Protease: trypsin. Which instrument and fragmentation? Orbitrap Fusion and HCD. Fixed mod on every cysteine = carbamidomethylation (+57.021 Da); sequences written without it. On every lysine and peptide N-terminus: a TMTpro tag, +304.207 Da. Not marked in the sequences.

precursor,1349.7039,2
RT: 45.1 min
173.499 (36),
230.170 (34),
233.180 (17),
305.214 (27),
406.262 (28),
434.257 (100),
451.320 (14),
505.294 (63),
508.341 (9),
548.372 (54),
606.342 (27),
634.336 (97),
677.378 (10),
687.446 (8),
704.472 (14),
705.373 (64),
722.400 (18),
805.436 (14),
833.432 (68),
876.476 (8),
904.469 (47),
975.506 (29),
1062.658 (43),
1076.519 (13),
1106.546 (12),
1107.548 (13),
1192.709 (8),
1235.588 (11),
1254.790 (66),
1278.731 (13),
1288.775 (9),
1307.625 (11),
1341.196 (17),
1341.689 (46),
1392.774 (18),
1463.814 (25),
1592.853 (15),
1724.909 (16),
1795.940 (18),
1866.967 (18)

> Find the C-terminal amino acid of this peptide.
Residue: lysine (K).

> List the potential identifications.
EAEAQAAMEANSEGSLTRPK
Conf.: confident

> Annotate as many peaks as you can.
ion	m/z
b1	434.257
b3	634.336
b5	833.432
b4	705.373
b2	505.294
y2	548.372
b6	904.469
precursor-NH3 2+ iso1	1341.689
y7	1062.658
b7	975.506
a1	406.262
a3	606.342
whole tag	305.214
y11	1463.814
y10	1392.774
precursor-NH3 2+	1341.196
y12	1592.853
y1	451.320
y3	704.472
a5	805.436
b8 iso1	1107.548
y9	1278.731
b8	1106.546
b9	1235.588
a4	677.378
a6	876.476
y3-NH3	687.446

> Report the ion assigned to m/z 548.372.
It is y2 at m/z 548.372: the last 2 residues (PK), charge 1+.

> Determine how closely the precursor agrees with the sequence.
The mass error is +1.6 ppm, as the calculated m/z is 1349.7017.

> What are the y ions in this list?
y1, y2, y3, y7, y9, y10, y11 and y12.